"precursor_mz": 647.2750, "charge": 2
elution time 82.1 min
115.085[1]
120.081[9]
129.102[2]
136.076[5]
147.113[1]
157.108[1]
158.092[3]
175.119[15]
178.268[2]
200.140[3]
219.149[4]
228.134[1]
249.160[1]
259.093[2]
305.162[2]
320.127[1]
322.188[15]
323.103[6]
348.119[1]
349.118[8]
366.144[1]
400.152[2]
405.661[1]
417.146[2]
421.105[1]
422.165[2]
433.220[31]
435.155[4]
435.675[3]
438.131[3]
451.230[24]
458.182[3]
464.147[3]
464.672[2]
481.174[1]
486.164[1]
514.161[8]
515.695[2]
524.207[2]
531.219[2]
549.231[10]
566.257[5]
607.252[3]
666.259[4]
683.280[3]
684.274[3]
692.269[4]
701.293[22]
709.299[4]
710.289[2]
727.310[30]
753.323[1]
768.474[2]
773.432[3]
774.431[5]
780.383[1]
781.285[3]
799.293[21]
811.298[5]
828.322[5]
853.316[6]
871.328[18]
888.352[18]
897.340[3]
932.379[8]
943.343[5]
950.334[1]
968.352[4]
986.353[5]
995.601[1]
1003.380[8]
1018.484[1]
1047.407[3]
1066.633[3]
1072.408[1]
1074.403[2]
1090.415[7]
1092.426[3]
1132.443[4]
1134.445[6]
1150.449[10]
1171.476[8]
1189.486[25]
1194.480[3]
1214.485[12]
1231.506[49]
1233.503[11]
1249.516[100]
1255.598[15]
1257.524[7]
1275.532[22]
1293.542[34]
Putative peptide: VFDNLTDEFR with a calcium ion in place of two protons (+37.947 Da) (unlocalised), probability 90%
Source protein: Uncharacterized protein (g.27274, A0A1B6FCZ9); Residues: 89-98
Annotated peaks: 175.119 = y(1) +R; 322.188 = y(2) +F; 451.230 = y(3) +E; 566.257 = y(4) +D; 780.383 = y(6) +LT; 1047.407 = y(8) +D[Cation:Ca]N; 524.207 = y(8)++; 1194.480 = y(9) +F; 514.161 = b(4); 157.108 = y(1)-H2O; 158.092 = y(1)-NH3; 305.162 = y(2)-NH3; 433.220 = y(3)-H2O; 549.231 = y(4)-NH3; 515.695 = y(8)-NH3++; 710.289 = b(6)-H2O; 219.149 = a(2); 486.164 = a(4); 1293.542 = parent; 120.081 = imm F

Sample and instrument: Peptides were produced with trypsin as the protease. Tandem mass spectra were obtained on Orbitrap Fusion Lumos.